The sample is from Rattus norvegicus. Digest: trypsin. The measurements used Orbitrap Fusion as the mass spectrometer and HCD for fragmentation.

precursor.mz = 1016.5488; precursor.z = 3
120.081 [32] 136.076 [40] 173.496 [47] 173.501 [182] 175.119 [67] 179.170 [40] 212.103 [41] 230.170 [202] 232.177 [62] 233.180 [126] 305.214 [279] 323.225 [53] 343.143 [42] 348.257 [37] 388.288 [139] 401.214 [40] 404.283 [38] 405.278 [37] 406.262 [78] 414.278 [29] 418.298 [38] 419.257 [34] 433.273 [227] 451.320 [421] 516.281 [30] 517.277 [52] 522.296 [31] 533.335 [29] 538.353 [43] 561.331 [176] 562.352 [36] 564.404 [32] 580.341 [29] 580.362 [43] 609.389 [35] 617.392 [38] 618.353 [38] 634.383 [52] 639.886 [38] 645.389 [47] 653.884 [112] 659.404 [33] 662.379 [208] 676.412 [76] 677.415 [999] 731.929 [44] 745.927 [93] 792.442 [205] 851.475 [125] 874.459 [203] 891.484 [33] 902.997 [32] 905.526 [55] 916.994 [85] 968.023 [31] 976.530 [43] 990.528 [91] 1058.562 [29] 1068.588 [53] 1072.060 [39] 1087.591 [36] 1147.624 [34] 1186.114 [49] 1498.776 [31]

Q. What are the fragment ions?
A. y_1+ +K(tmtpro) at 451.32, y_2+ +E at 580.36, y_3+ +P at 677.42, y_4+ +D at 792.44, y_5+ +I at 905.53, y_6+ +Y at 1068.59, y_13++ at 1087.59, b_1+ +(tmtpro)-Q at 433.27, b_2+ +Q at 561.33, b_3+ +T at 662.38, b_5+ +PD at 874.46, b_6++ +K(tmtpro) at 653.88, b_8++ +PS at 745.93, b_10++ +PN at 851.48, b_11++ +M at 916.99, b_12++ +F at 990.53, b_13++ +Y at 1072.06, b_15++ +ID at 1186.11, y_2-H2O+ at 562.35, y_3-H2O+ at 659.40, a_1+ at 405.28, a_2+ at 533.34, a_3+ at 634.38, internal-PN at 212.10, internal-PNM at 343.14, internal-K(tmtpro)PS at 617.39, internal-PDK(tmtpro) at 645.39, imm F at 120.08, imm Y at 136.08, whole tag at 305.21

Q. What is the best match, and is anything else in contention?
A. (tmtpro)-QQTPDK(tmtpro)PSPNMFYIDPEK(tmtpro), secure

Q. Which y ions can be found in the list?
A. y1, y2, y3, y4, y5, y6 and y13.